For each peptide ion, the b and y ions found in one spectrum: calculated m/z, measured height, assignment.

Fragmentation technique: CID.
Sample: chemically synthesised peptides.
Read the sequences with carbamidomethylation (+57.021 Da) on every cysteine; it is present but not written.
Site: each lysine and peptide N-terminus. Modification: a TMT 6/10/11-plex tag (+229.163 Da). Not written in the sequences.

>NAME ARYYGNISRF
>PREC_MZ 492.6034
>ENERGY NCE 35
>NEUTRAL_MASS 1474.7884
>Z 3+
peak,peak_mz,Int.,label
1,477.753,100.0,b_6²⁺
2,534.295,83.4,b_7²⁺
3,577.811,83.4,b_8²⁺
4,409.219,50.0,y_3
5,693.368,50.0,y_6
6,229.158,33.3,b_2²⁺
7,428.719,33.3,y_7²⁺
8,522.303,33.3,y_4
9,636.346,33.3,y_5
10,457.308,16.7,b_2

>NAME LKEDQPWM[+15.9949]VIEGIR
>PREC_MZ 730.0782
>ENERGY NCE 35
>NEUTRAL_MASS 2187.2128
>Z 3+
peak,peak_mz,Int.,label
1,472.794,100.0,b_4²⁺
2,536.824,13.8,b_5²⁺
3,1244.646,13.8,y_10
4,922.505,10.3,b_11²⁺
5,345.224,6.9,y_3
6,678.390,6.9,b_7²⁺
7,751.908,6.9,b_8²⁺
8,801.442,6.9,b_9²⁺
9,415.281,3.4,b_3²⁺
10,558.797,3.4,y_9²⁺
11,951.016,3.4,b_12²⁺
12,1072.640,3.4,b_5
13,1116.587,3.4,y_9

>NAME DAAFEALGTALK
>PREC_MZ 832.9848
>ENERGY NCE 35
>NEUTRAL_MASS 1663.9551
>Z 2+
peak,peak_mz,Int.,label
1,718.466,100.0,y_5
2,763.382,99.0,b_5
3,947.504,61.0,b_7
4,902.587,59.0,y_7
5,487.271,48.0,b_3
6,376.276,44.0,y_1
7,634.340,39.0,b_4
8,489.360,35.0,y_2
9,1178.698,35.0,y_9
10,1031.630,34.0,y_8
11,345.197,32.0,b_1
12,560.397,31.0,y_3
13,416.234,27.0,b_2
14,661.445,27.0,y_4
15,1004.525,22.0,b_8
16,1289.694,22.0,b_11
17,1320.772,20.0,y_11
18,1249.735,18.0,y_10
19,1105.573,17.0,b_9
20,834.419,14.0,b_6
21,1176.610,14.0,b_10
22,660.890,2.0,y_11²⁺
23,589.853,1.0,y_9²⁺

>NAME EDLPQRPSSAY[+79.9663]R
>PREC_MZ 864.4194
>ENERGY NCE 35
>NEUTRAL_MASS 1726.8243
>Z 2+
peak,peak_mz,Int.,label
1,474.240,100.0,b_2
2,1254.599,68.0,y_10
3,587.324,24.0,b_3
4,1141.515,23.0,y_9
5,968.536,19.0,b_6
6,760.303,17.0,y_6
7,627.803,15.0,y_10²⁺
8,359.213,14.0,b_1
9,1553.720,9.0,b_11
10,812.435,8.0,b_5
11,777.364,7.0,b_11²⁺
12,1369.626,7.0,y_11
13,1044.462,6.0,y_8
14,663.250,5.0,y_5
15,685.317,5.0,y_11²⁺
16,571.261,4.0,y_9²⁺
17,916.404,4.0,y_7
18,576.218,3.0,y_4
19,620.330,3.0,b_9²⁺
20,655.849,3.0,b_10²⁺
21,489.186,2.0,y_3
22,684.377,2.0,b_4
23,1065.589,2.0,b_7
24,1152.621,2.0,b_8
25,1310.690,2.0,b_10

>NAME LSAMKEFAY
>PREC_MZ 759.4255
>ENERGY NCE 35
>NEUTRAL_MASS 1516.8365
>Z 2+
peak,peak_mz,Int.,label
1,668.889,100.0,b_8²⁺
2,633.370,84.0,b_7²⁺
3,559.836,47.0,b_6²⁺
4,1175.597,26.0,y_8
5,495.315,12.0,b_5²⁺
6,343.254,11.0,b_1
7,632.364,11.0,b_4
8,886.487,9.0,y_5
9,430.286,8.0,b_2
10,1017.528,8.0,y_6
11,1088.565,8.0,y_7
12,501.323,6.0,b_3
13,1118.664,2.0,b_6
14,989.622,1.0,b_5

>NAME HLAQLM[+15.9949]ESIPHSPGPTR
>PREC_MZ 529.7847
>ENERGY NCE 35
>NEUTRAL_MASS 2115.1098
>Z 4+
peak,peak_mz,Int.,label
1,340.208,100.0,b_4²⁺
2,662.819,84.0,y_12²⁺
3,480.313,63.8,b_2
4,719.361,52.1,y_13²⁺
5,470.268,51.1,b_6²⁺
6,396.750,47.9,b_5²⁺
7,551.350,43.6,b_3
8,424.722,35.1,y_8²⁺
9,679.409,33.0,b_4
10,614.326,31.9,y_6
11,442.215,28.7,y_12³⁺
12,376.196,27.7,y_7²⁺
13,501.604,26.6,b_11³⁺
14,589.302,26.6,y_11²⁺
15,367.229,22.3,b_1
16,276.167,19.2,y_2
17,481.264,18.1,y_9²⁺
18,522.596,17.0,y_14³⁺
19,783.391,17.0,y_14²⁺
20,578.305,16.0,b_8²⁺
21,848.437,13.8,y_8
22,350.189,11.7,y_10³⁺
23,430.241,10.6,y_4
24,648.007,10.6,b_16³⁺
25,534.789,9.6,b_7²⁺
26,240.660,8.5,b_2²⁺
27,546.275,8.5,y_15³⁺
28,792.493,8.5,b_5
29,634.847,6.4,b_9²⁺
30,751.385,6.4,y_7
31,264.150,5.3,y_5²⁺
32,373.219,5.3,y_3
33,581.973,5.3,b_14³⁺
34,583.970,5.3,y_16³⁺
35,683.374,5.3,b_10²⁺
36,175.119,4.3,y_1
37,307.666,4.3,y_6²⁺
38,524.780,4.3,y_10²⁺
39,562.966,4.3,b_13³⁺
40,795.419,3.2,b_12²⁺
41,818.909,1.1,y_15²⁺

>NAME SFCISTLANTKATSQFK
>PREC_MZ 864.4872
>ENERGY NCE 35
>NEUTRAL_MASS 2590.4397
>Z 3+
peak,peak_mz,Int.,label
1,927.513,100.0,b_13²⁺
2,841.471,87.5,b_11²⁺
3,910.520,71.9,y_6
4,1138.130,71.9,y_16²⁺
5,738.435,62.5,y_4
6,839.482,62.5,y_5
7,1064.595,62.5,y_15²⁺
8,1108.593,56.2,b_16²⁺
9,624.301,53.1,b_3
10,833.998,53.1,y_11²⁺
11,876.990,53.1,b_12²⁺
12,928.038,53.1,y_13²⁺
13,984.580,46.9,y_14²⁺
14,737.385,43.8,b_4
15,1109.586,43.8,b_8
16,376.276,40.6,y_1
17,523.344,37.5,y_2
18,741.938,37.5,y_9²⁺
19,777.456,37.5,y_10²⁺
20,634.392,34.4,y_7²⁺
21,925.465,34.4,b_6
22,824.417,31.2,b_5
23,1035.059,31.2,b_15²⁺
24,1038.549,31.2,b_7
25,884.522,28.1,y_12²⁺
26,971.029,28.1,b_14²⁺
27,651.403,21.9,y_3
28,684.916,21.9,y_8²⁺
29,1223.629,21.9,b_9
30,317.202,15.6,b_1
31,464.271,15.6,b_2
32,1267.777,15.6,y_7
33,1324.677,12.5,b_10
34,1368.825,9.4,y_8
35,1482.868,9.4,y_9
36,1553.905,9.4,y_10
37,1681.935,3.1,b_11

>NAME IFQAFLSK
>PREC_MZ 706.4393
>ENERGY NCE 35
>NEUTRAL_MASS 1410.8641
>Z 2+
peak,peak_mz,Int.,label
1,1069.624,100.0,y_7
2,463.308,59.0,y_2
3,343.254,55.0,b_1
4,618.381,55.0,b_3
5,723.460,55.0,y_4
6,794.497,54.0,y_5
7,689.418,53.0,b_4
8,576.392,46.0,y_3
9,836.487,43.0,b_5
10,922.556,37.0,y_6
11,490.323,36.0,b_2
12,949.571,30.0,b_6
13,376.276,21.0,y_1
14,1036.603,16.0,b_7